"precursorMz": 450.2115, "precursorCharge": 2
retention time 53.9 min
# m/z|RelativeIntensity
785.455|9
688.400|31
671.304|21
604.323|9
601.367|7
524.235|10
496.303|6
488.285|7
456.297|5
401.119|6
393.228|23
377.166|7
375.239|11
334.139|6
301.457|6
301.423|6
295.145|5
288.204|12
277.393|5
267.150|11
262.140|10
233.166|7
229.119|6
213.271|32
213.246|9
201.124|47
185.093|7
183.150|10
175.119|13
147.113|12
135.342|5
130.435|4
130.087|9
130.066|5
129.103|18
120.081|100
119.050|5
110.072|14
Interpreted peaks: 147.113 -> y1 | 262.140 -> y2 | 377.166 -> y3 | 524.235 -> y4 | 671.304 -> y5 | 229.119 -> b2 | 129.103 -> y1-18 | 130.087 -> y1-17 | 201.124 -> a2 | 267.150 -> FF-28 internal | 295.145 -> FF internal | 120.081 -> Imm-F
Best candidate: DLFFDDK (99%)
Theoretical neutral mass: 898.4072 Da
Bonds covered: 5 of 6
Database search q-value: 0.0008
Source protein: Si:ch211-240l19.5 (si:ch211-240l19.5, Q1ED31)
Species: Danio rerio
Neutral mass: 898.408 Da
Stretches of unproven order: D1-L2

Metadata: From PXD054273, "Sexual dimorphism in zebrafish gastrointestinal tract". The sample under study is from Danio rerio. Digestion: trypsin. For these measurements the instrument was Q Exactive HF and fragmentation was done by HCD.